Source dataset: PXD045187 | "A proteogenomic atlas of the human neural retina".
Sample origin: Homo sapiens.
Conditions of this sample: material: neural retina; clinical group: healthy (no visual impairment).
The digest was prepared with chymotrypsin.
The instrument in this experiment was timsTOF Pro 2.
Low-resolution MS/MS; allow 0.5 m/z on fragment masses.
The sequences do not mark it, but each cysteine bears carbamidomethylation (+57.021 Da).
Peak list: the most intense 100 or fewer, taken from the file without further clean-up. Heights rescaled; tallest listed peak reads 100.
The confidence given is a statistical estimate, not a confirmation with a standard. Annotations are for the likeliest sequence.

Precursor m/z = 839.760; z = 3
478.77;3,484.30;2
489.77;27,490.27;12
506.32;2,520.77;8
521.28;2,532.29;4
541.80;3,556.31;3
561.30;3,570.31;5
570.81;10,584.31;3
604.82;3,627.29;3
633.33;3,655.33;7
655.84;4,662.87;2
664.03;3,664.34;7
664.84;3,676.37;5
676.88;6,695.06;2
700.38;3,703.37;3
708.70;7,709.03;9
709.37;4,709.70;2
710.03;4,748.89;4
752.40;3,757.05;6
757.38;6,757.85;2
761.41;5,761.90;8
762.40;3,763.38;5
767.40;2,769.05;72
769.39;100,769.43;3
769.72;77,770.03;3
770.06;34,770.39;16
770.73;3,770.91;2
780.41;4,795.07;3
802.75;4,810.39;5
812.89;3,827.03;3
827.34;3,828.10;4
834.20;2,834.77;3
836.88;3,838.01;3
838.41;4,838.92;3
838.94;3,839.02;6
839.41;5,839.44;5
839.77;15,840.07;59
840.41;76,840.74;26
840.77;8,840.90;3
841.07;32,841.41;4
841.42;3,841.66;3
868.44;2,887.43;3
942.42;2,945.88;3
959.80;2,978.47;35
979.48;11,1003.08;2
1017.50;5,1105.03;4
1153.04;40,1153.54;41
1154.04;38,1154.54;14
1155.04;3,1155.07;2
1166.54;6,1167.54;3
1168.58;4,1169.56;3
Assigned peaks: 978.47 y8; 489.77 y8^2; 1166.54 y10; 1153.54 y21^2; 769.39 y21^3; 484.30 b5; 770.39 b15^2; 979.48 y8 isotope; 1167.54 y10 isotope
Peptide matches:
1. IVPSSPSKTPEEVSTPAEEEKLY 90%
PTMs: none
Formula: C111H177N25O41
Theoretical neutral mass: 2516.2534 Da
Intensity explained: 23%
Cleavages seen: 4 of 22
From protein: Ankyrin-2 (ANK2, Q01484)
Protein's organism: Homo sapiens
Observed mass: 2516.258 Da
Termini: one end was not made by the enzyme
Order not shown by the fragments: I1-V2, P3-S5, P6-V13, S14-T15, P16-Y23